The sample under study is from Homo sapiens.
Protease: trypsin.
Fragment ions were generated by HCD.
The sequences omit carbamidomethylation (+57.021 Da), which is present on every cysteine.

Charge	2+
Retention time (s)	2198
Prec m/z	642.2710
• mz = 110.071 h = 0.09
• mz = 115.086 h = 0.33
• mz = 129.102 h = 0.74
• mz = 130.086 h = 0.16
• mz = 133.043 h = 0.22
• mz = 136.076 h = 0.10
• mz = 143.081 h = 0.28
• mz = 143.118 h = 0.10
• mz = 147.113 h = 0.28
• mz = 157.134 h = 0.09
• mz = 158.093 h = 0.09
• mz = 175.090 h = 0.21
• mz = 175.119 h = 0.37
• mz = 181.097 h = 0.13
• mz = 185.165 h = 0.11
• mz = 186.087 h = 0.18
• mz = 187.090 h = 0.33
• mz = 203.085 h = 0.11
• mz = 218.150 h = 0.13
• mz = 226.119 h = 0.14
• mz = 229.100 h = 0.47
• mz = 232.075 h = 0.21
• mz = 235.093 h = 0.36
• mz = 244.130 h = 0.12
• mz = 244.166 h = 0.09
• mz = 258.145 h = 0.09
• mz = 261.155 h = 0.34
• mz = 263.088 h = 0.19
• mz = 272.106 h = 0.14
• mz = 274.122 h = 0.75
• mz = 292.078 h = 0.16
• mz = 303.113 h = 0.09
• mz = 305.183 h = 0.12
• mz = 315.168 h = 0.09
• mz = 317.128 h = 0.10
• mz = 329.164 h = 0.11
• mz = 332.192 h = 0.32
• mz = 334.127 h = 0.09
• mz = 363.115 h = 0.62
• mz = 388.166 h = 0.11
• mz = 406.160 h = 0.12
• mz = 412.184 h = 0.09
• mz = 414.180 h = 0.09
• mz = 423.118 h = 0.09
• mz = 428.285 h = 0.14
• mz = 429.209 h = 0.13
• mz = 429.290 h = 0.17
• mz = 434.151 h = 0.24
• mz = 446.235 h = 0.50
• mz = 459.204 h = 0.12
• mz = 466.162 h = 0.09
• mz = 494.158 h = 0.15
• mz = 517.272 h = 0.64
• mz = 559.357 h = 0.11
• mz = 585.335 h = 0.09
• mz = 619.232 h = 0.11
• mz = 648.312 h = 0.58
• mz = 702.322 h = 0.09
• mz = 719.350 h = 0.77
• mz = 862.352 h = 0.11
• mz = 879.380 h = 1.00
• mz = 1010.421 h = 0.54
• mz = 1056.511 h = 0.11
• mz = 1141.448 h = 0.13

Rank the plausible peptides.
AAMMCAMANANK
Estimated probability: 0.99

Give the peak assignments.
879.380 is y8 | 719.350 is y7 | 274.122 is b3 | 129.102 is y1-H2O | 517.272 is y5 | 363.115 is int(MCA) | 648.312 is y6 | 1010.421 is y9 | 446.235 is y4 | 235.093 is int(MM-CO) | 261.155 is y2 | 115.086 is a2 | 332.192 is y3 | 143.081 is b2 | 147.113 is y1 | 434.151 is int(CAMA) | 133.043 is Imm-C(cam) | 175.090 is int(AM-CO) | 232.075 is int(CA) | 263.088 is int(MM) | 186.087 is int(AN) | 292.078 is int(MC) | 130.086 is y1-NH3 | 494.158 is int(AMMC) | 429.209 is y4-NH3 | 244.130 is y2-NH3 | 203.085 is int(AM) | 862.352 is y8-NH3 | 388.166 is int(AMAN) | 317.128 is int(MAN) | 315.168 is y3-NH3 | 423.118 is int(MMC) | 334.127 is int(AMM) | 702.322 is y7-NH3 | 158.093 is int(AN-CO)

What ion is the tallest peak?
The peak at m/z 879.380 is assigned to y8, which represents the last 8 residues (CAMANANK), charge 1+.

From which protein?
RIB43A-like with coiled-coils protein 1 (RIBC1, Q8N443), residues 208 to 219.